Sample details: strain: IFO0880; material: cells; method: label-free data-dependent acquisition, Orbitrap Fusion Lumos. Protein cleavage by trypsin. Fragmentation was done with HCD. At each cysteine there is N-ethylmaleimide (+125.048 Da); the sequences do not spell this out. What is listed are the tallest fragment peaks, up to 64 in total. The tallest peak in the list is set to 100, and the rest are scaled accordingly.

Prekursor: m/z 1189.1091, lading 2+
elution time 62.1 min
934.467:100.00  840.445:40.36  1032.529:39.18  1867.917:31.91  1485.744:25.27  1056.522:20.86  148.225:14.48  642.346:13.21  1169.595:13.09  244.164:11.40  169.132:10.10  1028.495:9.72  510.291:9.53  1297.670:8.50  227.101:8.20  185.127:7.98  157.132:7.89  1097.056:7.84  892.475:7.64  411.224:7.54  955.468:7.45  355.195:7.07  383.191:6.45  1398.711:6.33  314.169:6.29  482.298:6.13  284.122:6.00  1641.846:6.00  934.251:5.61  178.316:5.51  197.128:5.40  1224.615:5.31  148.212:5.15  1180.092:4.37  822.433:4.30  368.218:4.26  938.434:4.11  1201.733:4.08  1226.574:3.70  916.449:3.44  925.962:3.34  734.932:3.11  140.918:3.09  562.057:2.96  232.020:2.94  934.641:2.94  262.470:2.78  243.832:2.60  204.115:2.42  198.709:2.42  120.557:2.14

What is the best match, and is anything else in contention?
ALEPVPEGVSTQITDPTPATEPK
Chance of being right: 99%

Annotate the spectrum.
[(157.132, "a2"), (169.132, "internal PV-CO"), (185.127, "b2"), (197.128, "internal PV"), (227.101, "internal EP"), (244.164, "y2"), (284.122, "internal PEG"), (314.169, "b3"), (355.195, "y3-H2O"), (383.191, "internal VPEG"), (411.224, "b4"), (482.298, "a5"), (510.291, "b5"), (642.346, "y6"), (822.433, "y8-H2O"), (840.445, "y8"), (892.475, "b9"), (925.962, "y18-NH3++"), (934.467, "y18++"), (938.434, "y9-NH3"), (955.468, "y9"), (1032.529, "y20++"), (1056.522, "y10"), (1097.056, "y21++"), (1169.595, "y11"), (1180.092, "precursor-H2O++"), (1297.670, "y12"), (1398.711, "y13"), (1485.744, "y14"), (1641.846, "y16"), (1867.917, "y18")]

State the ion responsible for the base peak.
Identity of m/z 934.467: y18++ - the last 18 residues (PEGVSTQITDPTPATEPK), charge 2+.

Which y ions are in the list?
y2, y6, y8, y9, y10, y11, y12, y13, y14, y16, y18, y20 and y21.